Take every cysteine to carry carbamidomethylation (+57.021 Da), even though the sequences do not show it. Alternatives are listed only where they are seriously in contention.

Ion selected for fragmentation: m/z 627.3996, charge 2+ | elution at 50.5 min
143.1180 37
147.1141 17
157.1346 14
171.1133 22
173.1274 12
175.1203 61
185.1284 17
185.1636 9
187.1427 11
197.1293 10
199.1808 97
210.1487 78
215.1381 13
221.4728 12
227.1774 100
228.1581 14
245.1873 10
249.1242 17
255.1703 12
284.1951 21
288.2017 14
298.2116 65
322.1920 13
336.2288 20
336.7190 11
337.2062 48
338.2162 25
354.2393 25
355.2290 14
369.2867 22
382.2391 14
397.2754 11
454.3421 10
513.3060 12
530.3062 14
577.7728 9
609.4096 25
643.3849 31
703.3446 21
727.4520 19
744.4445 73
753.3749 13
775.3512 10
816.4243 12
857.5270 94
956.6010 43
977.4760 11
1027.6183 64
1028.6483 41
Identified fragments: 143.12 int AV-CO, 157.13 int LA-CO, 171.11 int AV, 175.12 y1, 185.13 int LA, 187.14 int IT-CO, 197.13 int IT-H2O, 199.18 a2, 215.14 int IT, 227.18 b2, 284.20 int LAV, 298.21 b3, 322.19 y6 2+, 369.29 a4, 397.28 b4, 530.31 y5, 643.38 y6, 744.44 y7, 857.53 y8, 956.60 y9, 1027.62 y10
Possible identities: {"ILAVITIQAGVR": "99%"}
Modified residues: none; Mass error: -1.6 ppm; Bonds covered: 7 of 11; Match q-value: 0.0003; Protein match: IQ domain-containing protein N (IQCN, Q9H0B3); Residues: 927-938; Observed mass: 1252.785 Da; Stretches of unproven order: Q8-V11

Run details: Sample organism: Homo sapiens. Ejaculate split; centrifugation separated seminal plasma and PBS-washed spermatozoa. SDS lysis, 1D-gel concentration, in-gel trypsin digestion. Nano-LC (Ultimate 3000) on a Q Exactive HF Orbitrap, label-free shotgun. Conditions of this sample: material: spermatozoa; clinical group: healthy normozoospermic fertile. The enzyme used for digestion was trypsin. For these measurements the instrument was Q Exactive HF.